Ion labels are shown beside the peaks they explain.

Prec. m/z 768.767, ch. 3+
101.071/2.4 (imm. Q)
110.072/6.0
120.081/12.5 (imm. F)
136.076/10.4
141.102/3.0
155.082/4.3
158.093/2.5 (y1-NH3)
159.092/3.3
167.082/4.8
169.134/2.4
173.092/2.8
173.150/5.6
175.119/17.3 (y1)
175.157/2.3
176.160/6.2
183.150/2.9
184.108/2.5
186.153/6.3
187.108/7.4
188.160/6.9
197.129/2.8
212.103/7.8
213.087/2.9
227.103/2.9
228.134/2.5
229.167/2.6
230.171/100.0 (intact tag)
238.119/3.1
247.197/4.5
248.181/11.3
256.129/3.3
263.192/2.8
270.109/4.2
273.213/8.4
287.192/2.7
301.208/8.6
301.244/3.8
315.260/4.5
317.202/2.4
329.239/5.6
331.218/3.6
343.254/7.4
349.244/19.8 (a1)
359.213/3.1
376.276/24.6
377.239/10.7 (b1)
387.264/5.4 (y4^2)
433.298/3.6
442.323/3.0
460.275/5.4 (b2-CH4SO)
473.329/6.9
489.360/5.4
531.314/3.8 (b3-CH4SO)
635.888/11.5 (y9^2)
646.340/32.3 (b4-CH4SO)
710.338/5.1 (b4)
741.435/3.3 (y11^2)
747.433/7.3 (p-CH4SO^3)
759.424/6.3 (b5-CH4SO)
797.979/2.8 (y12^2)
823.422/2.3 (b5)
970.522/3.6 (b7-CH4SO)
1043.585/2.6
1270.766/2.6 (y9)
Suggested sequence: (+229.16)-FM(+15.99)ADLPNPGTLEQLK(+229.16)R
Probability correct: 0.90
Alternative assignments: -
Mods: a TMT 6/10/11-plex tag on the N-terminus, oxidation on M2 and a TMT 6/10/11-plex tag on K15; Elemental formula: C97[13C]8H172N24[15N]2O29S; Calculated monoisotopic mass: 2303.2713 Da; Bonds covered: 6 of 15; Order not fixed by the main ion series: M2-D4, P6-N7, P8-E12, Q13-K15

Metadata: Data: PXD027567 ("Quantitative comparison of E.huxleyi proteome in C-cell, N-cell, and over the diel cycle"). The biological source of the sample is Emiliania huxleyi. Protein cleavage by trypsin. Instrument = Q Exactive HF; fragmentation = HCD.